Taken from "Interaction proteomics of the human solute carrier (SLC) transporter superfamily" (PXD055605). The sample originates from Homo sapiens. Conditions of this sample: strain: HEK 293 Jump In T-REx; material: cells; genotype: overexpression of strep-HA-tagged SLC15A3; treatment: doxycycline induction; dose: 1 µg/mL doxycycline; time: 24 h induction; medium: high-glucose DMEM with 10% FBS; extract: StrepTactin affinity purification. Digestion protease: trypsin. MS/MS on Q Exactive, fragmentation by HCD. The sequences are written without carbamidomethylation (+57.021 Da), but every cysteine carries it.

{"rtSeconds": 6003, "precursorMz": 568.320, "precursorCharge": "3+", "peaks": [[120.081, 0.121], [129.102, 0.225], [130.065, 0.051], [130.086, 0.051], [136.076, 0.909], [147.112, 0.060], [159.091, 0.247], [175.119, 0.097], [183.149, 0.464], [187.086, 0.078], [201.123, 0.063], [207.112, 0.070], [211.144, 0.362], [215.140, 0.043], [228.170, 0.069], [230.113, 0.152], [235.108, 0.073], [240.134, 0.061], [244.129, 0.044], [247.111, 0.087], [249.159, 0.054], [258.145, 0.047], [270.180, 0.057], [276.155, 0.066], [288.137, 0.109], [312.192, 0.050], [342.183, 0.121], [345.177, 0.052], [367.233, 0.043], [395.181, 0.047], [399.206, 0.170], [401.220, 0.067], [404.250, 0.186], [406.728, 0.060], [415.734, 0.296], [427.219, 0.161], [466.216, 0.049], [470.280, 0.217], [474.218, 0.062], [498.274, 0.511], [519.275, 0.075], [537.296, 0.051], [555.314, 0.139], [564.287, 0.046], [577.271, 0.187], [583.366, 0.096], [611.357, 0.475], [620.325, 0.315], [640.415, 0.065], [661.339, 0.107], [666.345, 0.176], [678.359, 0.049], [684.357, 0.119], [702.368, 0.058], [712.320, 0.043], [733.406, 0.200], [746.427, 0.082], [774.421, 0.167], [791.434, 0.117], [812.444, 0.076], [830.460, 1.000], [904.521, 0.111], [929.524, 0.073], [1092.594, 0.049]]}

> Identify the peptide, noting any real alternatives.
{"PLMGVIYVPLTDKEK": "99%"}

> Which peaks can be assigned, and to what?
[(830.460, "y7"), (136.076, "imm Y"), (498.274, "b5"), (611.357, "b6"), (183.149, "a2"), (211.144, "b2"), (620.325, "y5"), (415.734, "y7++"), (129.102, "y1-H2O"), (470.280, "a5"), (733.406, "y6"), (404.250, "y3"), (399.206, "b4"), (774.421, "b7"), (427.219, "PLTD internal"), (555.314, "PLTDK internal"), (342.183, "b3"), (684.357, "PLTDKE internal"), (288.137, "MGV internal"), (583.366, "a6"), (746.427, "a7"), (812.444, "y7-H2O"), (519.275, "y4"), (929.524, "y8"), (401.220, "LMGV internal"), (276.155, "y2"), (474.218, "TDKE internal"), (406.728, "y7-H2O++"), (147.112, "y1"), (270.180, "GVI internal"), (345.177, "TDK internal"), (130.086, "y1-NH3"), (312.192, "PLT internal"), (1092.594, "y9"), (258.145, "y2-H2O"), (244.129, "DK internal"), (215.140, "LT internal")]

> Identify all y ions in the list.
y1, y2, y3, y4, y5, y6, y7, y8 and y9.

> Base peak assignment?
The peak at m/z 830.460 is assigned to y7, which represents the last 7 residues (PLTDKEK), charge 1+.

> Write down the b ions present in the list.
b2, b3, b4, b5, b6 and b7.